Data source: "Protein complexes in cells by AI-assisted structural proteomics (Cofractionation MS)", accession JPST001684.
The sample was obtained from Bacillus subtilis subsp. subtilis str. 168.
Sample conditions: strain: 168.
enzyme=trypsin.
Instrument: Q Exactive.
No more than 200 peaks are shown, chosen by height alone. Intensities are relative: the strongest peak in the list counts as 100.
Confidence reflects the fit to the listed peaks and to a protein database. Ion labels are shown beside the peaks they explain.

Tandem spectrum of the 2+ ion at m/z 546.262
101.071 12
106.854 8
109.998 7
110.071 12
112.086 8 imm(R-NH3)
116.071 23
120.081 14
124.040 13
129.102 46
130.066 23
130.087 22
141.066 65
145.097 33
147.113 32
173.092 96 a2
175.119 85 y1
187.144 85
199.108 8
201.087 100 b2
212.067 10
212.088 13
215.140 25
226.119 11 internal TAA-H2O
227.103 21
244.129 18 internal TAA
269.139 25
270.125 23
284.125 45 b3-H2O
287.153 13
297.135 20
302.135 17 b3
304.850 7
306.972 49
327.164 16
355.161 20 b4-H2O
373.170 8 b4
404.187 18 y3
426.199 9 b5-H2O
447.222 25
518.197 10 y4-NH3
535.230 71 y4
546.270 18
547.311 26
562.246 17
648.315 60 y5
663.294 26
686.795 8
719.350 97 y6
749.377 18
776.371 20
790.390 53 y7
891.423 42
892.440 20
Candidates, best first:
* GE[Methyl]TAAIMNDR (highly likely)
PTMs: methylation on E2; Formula: C43H74N14O17S; Theoretical neutral mass: 1090.5077 Da; Intensity explained: 46%; Source protein: Surfactin synthase subunit 2 (srfAB, Q04747); Residues whose order the peaks leave open: G1-E2, N8-D9